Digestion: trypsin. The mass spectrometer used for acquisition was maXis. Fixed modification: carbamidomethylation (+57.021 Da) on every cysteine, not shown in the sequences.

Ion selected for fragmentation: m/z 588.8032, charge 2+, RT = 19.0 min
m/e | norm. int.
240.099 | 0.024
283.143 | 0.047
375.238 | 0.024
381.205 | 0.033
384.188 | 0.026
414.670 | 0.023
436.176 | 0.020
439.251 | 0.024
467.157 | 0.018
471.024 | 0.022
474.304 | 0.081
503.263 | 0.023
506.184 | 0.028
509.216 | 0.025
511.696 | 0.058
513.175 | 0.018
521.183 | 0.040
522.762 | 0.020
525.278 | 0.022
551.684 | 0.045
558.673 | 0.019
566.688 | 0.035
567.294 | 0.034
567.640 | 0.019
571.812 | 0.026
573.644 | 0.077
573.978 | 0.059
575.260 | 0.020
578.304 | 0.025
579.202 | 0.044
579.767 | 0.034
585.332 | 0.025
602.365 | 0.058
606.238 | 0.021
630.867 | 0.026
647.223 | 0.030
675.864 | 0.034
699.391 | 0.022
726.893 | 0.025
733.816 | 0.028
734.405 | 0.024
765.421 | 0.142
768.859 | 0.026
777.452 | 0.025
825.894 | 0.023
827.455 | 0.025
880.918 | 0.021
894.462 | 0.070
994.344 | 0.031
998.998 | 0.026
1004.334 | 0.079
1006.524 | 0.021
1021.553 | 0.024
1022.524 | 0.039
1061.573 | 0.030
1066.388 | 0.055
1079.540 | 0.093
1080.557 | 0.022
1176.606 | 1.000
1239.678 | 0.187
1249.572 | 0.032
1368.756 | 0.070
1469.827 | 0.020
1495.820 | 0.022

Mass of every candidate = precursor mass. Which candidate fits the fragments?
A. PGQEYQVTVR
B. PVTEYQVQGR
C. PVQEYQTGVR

Choice A, PGQEYQVTVR.

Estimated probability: 0.99
Ions assigned:
- precursor, 1176.606
- y6, 765.421
- y9, 1079.540
- y4, 474.304
- y7, 894.462
- y5, 602.365
- b3, 283.143
- y8, 1022.524
- y5-17, 585.332
- y3, 375.238
- y8-17(2+), 503.263